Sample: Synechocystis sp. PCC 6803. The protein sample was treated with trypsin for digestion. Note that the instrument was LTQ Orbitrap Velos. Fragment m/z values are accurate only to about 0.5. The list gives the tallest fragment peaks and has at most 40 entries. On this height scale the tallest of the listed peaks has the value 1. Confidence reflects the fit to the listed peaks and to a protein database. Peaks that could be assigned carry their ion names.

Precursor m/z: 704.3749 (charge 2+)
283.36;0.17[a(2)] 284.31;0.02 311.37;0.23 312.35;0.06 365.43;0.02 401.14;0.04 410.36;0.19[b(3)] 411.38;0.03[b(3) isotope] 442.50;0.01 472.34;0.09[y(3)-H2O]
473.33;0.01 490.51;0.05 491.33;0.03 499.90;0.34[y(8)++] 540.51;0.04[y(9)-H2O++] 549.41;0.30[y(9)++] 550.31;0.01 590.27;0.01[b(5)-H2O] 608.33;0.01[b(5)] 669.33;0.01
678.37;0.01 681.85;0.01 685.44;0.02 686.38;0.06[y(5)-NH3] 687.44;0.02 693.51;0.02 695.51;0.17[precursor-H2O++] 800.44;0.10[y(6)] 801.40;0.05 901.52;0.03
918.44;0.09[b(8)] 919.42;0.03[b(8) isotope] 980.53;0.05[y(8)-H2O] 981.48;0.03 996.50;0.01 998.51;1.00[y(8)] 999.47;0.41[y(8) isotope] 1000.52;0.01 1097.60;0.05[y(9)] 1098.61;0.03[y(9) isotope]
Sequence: FYVPTPNVW[+15.9949]LR
Confidence in the match: 70%